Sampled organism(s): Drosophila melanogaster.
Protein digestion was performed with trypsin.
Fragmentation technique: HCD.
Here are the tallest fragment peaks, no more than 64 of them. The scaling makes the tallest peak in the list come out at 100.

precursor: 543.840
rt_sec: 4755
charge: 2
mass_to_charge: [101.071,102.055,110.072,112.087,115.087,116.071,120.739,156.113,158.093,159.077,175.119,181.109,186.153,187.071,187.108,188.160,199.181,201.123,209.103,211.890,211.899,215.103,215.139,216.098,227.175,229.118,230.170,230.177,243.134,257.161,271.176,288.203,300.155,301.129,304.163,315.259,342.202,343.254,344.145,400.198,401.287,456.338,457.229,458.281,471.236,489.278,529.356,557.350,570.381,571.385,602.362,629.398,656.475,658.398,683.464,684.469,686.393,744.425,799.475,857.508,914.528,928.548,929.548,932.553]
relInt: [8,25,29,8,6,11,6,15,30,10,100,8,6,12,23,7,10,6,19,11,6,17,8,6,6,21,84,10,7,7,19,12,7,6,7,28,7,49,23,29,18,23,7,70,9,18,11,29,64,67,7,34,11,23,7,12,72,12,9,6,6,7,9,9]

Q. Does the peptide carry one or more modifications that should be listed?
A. Yes, the peptide is modified: a TMT 6/10/11-plex tag on the N-terminus.

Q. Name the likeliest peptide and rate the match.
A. (tmt)-IDVELLR (confidence 0.99)

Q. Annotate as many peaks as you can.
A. 175.12 [y1] | 288.20 [y2] | 401.29 [y3] | 629.40 [y5] | 744.43 [y6] | 343.25 [b1] | 458.28 [b2] | 557.35 [b3] | 686.39 [b4] | 799.48 [b5] | 158.09 [y1-NH3] | 271.18 [y2-NH3] | 315.26 [a1] | 529.36 [a3] | 658.40 [a4] | 342.20 [internal VEL] | 344.15 [internal DVE] | 457.23 [internal DVEL] | 102.06 [immonium E] | 112.09 [immonium R-NH3] | 230.17 [cleaved tag]

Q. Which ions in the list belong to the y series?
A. y1, y2, y3, y5 and y6.

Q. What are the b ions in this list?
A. b1, b2, b3, b4 and b5.

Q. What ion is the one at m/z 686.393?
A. The ion b4 accounts for m/z 686.393: the first 4 residues (IDVE), charge 1+.